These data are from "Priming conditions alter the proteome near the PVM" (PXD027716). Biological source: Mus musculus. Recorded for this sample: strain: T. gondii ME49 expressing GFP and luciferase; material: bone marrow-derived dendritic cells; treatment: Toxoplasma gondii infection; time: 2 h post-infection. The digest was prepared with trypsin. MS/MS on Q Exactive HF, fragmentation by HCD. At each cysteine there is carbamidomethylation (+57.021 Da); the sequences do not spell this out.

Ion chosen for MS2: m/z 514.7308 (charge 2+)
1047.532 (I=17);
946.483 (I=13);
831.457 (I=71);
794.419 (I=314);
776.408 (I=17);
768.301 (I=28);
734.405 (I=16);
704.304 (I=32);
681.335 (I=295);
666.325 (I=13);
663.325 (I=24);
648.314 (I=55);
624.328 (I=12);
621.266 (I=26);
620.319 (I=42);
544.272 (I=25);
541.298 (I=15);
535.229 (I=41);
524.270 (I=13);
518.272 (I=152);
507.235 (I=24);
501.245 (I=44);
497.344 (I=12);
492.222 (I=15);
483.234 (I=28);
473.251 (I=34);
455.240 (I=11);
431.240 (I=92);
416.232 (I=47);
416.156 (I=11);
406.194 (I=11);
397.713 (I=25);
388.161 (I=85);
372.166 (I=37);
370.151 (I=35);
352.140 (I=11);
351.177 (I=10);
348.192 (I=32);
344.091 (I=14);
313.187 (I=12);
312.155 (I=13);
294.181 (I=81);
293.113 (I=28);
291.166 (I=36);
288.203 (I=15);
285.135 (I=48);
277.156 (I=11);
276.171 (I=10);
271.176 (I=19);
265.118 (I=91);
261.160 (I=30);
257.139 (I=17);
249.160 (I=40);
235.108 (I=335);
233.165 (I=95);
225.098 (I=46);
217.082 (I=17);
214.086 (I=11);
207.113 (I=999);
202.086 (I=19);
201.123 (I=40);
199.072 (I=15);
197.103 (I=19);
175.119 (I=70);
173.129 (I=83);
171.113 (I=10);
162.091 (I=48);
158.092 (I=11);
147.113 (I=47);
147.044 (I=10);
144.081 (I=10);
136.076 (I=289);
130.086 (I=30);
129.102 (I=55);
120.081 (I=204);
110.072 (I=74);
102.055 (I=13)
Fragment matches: y1 at 175.119, y4 at 492.222, y5 at 621.266, y6 at 768.301, b2 at 261.160, y1-NH3 at 158.092, y6-CH4SO at 704.304, a2 at 233.165, E immonium at 102.055, F immonium at 120.081
Sequence: LFM(+15.99)EMADR
Estimated confidence: 0.90
Could also be: n/a
Modifications: oxidation on M3; Monoisotopic mass: 1027.4467 Da; Cleavages seen: 4 of 7; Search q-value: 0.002; From protein: Alpha-N-acetylgalactosaminidase (Naga, Q9QWR8); Protein positions: 54-61; Order taken from the database: L1-F2, M5-D7
Probable second peptide in the scan: YESLTDPSKLDSGK, 3+, precursor 513.92. Ions: y1 at 147.113, y3 at 291.166, b2 at 293.113, y4 at 406.194, y7 at 734.405, y8 at 831.457, y9 at 946.483, y10 at 1047.532